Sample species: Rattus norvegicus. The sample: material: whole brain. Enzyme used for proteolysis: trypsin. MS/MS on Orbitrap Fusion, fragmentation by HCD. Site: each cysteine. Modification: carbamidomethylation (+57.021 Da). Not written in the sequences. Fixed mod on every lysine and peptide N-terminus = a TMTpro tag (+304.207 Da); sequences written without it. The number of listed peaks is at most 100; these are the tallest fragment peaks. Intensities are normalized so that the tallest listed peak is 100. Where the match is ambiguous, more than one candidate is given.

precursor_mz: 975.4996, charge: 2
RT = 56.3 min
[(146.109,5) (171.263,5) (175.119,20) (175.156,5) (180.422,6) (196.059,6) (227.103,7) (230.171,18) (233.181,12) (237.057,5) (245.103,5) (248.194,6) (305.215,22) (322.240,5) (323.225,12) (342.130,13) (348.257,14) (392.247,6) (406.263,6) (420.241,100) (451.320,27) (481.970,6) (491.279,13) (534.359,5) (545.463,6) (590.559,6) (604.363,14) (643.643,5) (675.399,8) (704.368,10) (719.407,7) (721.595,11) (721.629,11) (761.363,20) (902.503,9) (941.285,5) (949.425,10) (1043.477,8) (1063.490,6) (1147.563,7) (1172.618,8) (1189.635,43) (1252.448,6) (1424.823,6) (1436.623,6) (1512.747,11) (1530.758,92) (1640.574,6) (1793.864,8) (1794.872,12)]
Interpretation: DPEDMGVVVSLGTGNR
Certainty: 0.90
Mods: only the fixed ones
Chemical formula: C75[13C]7H137N21[15N]2O29S
Theoretical neutral mass: 1948.9849 Da
Mass error: -0.1 ppm
Explained intensity: 56%
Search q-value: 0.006
From protein: Double-stranded RNA-specific adenosine deaminase (Adar, P55266)
Protein positions: 823-838
Species: Rattus norvegicus
Observed mass: 1948.985 Da
Fragment ions: y1 175.119, int. PE 227.103, intact tag 305.215, int. PED 342.130, a1 392.247, b1 420.241, y7 704.368, b4 761.363, y9 902.503, b6 949.425, b8 1147.563, y12-17 1172.618, y12 1189.635, y15-18 1512.747, y15 1530.758